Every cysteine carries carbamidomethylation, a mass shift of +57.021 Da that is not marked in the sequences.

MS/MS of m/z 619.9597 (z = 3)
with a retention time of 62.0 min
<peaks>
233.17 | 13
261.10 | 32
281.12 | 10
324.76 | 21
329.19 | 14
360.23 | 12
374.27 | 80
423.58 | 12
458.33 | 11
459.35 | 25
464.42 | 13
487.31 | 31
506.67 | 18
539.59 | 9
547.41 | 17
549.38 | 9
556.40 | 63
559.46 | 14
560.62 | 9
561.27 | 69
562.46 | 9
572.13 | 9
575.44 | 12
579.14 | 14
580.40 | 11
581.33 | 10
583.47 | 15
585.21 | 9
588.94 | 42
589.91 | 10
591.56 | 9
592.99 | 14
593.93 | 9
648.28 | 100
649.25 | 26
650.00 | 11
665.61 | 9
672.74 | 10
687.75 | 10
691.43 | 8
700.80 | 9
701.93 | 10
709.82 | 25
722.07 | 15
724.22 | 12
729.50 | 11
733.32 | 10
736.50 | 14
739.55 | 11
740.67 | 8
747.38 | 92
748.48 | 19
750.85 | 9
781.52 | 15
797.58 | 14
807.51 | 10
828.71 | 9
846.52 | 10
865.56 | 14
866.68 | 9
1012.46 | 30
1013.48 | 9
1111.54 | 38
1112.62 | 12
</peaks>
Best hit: TYQTLEEFVVSPCER 99%
Modified residues: only the fixed ones; Molecular formula: C81H124N20O28S; Intensity explained: 53%; Cleavages seen: 7 of 14; Measured neutral mass: 1856.857 Da; Stretches of unproven order: T1-Y2, T4-E6, E7-F8, P12-R15
Peaks accounted for: 281.12 y4 2+ | 324.76 y5 2+ | 374.27 y6 2+ | 506.67 b8 2+ | 547.41 b9-H2O 2+ | 556.40 b9 2+ | 561.27 y4 | 562.46 y4 M+1 | 648.28 y5 | 649.25 y5 M+1 | 733.32 y12 2+ | 736.50 b6 | 747.38 y6 | 748.48 y6 M+1 | 797.58 y13 2+ | 846.52 y7 | 1012.46 b8 | 1013.48 b8 M+1 | 1111.54 b9 | 1112.62 b9 M+1

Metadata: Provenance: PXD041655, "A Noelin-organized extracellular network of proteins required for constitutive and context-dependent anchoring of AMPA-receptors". Organisms in this study: Mus musculus and Rattus norvegicus. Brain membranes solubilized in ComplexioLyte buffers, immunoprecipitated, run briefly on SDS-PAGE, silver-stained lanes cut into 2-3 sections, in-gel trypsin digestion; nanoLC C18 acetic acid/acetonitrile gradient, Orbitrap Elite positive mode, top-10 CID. Recorded for this sample: method: Orbitrap Elite, nanoLC-MS/MS, CID top-10, positive; genotype: wild type; treatment: affinity purification with anti-GluA1-4 antibody mix. Digestion enzyme: trypsin. These are CID spectra. Fragment masses are of low resolution, good to about 0.5 m/z.